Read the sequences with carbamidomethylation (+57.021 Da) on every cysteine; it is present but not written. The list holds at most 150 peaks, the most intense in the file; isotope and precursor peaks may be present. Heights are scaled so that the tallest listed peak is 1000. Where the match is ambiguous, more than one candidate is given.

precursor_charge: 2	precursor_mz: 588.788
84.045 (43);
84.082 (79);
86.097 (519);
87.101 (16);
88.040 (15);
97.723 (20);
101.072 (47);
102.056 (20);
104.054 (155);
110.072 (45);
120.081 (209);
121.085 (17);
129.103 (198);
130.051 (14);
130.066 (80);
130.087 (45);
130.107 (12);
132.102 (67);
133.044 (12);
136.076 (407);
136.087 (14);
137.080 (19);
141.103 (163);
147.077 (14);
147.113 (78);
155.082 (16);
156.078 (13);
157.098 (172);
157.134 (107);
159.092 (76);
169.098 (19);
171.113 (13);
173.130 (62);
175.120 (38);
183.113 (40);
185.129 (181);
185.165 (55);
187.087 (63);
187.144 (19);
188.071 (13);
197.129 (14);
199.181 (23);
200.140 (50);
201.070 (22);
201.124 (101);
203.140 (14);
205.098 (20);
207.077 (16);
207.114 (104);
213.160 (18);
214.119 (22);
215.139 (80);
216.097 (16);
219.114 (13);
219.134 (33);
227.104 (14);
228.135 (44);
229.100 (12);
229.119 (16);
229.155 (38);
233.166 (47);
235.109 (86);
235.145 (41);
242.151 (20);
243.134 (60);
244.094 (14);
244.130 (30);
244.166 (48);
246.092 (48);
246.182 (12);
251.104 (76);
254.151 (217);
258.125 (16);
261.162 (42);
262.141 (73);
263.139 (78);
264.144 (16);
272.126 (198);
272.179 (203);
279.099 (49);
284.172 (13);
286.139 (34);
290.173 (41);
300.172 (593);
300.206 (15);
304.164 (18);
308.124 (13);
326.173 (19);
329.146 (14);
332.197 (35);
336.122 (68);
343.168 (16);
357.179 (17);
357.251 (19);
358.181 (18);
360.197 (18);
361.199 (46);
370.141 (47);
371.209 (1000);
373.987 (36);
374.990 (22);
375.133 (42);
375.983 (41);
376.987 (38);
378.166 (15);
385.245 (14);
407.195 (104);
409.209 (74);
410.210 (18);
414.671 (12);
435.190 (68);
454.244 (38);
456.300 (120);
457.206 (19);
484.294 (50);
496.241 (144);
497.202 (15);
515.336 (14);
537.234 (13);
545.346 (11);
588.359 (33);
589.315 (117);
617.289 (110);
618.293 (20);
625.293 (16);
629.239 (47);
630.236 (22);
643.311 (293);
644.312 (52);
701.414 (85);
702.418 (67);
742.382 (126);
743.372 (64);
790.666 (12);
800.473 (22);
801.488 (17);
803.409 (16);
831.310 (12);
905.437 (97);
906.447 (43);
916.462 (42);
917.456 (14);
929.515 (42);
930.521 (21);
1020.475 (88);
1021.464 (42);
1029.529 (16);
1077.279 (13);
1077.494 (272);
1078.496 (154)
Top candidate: VGDYVFSFDK (confidence 99%)
Modifications: none
Elemental formula: C56H77N11O17
Monoisotopic mass: 1175.5499 Da
Bond coverage: 9 of 9
From protein: Arginine--tRNA ligase, cytoplasmic (NEMVEDRAFT_v1g229489, A7S644)
Protein positions: 441-450
Observed mass: 1175.561 Da
Residues the ladder does not order: none
Labelled peaks: imm(Y) = 136.076, y5+ = 643.311, y9+ = 1077.494, imm(F) = 120.081, b3+ = 272.126, a2+ = 129.103, b2+ = 157.098, y9+ M+1 = 1078.496, y4+ = 496.241, y6+ = 742.382, a4+ = 407.195, y7+ = 905.437, y8+ = 1020.475, imm(K-NH3) = 84.082, y1+ = 147.113, y3+ = 409.209, y2+ = 262.141, GDY internal = 336.122, b4+ = 435.190, y5+ M+1 = 644.312, y1-NH3+ = 130.087, y7+ M+1 = 906.447, a3+ = 244.130, imm(Y) M+1 = 137.080, YVF internal = 410.210, imm(F) M+1 = 121.085, imm(D) = 88.040, DYV internal = 378.166, FSFD internal = 497.202

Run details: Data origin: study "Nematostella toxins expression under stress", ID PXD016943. The sample originates from Nematostella vectensis. Sample details: material: whole polyps (3 females pooled); strain: North Carolina population; treatment: control (20 °C, normal conditions). Cleaved with trypsin. Mass spectrometer: Q Exactive. Fragmentation method: HCD.